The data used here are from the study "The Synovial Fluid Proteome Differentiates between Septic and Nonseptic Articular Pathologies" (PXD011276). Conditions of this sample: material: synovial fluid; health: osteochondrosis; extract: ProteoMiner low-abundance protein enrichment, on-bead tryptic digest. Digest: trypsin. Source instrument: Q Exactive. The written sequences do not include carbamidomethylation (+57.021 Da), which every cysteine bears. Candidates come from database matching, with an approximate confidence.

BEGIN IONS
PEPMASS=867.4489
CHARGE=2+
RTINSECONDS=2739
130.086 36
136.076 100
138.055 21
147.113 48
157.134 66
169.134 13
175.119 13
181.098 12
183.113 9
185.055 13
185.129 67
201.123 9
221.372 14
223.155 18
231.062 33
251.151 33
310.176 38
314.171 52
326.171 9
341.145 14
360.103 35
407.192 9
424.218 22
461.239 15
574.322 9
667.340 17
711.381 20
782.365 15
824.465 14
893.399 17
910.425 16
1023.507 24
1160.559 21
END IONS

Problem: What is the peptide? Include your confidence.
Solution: ALEFLHLQDGSVNYK, 0.99

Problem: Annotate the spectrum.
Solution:
y1 147.11
y2 310.18
y3 424.22
y6 667.34
y7 782.37
y8 910.43
y9 1023.51
y10 1160.56
b2 185.13
b3 314.17
b4 461.24
b5 574.32
b6 711.38
b7 824.47
y1-17 130.09
y3-17 407.19
y8-17 893.40
a2 157.13
int. LH-28 223.16
int. LH 251.15
Imm-Y 136.08

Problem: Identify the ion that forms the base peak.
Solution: That's Imm-Y at m/z 136.076, in other words the immonium ion of tyrosine.

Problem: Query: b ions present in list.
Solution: b2, b3, b4, b5, b6 and b7.

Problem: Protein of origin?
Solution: Phosphatidylinositol-glycan-specific phospholipase D (GPLD1, A0A3Q2LG05), residues 40 to 54.

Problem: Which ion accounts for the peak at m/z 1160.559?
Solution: Identity of m/z 1160.559: y10 - the last 10 residues (HLQDGSVNYK), charge 1+.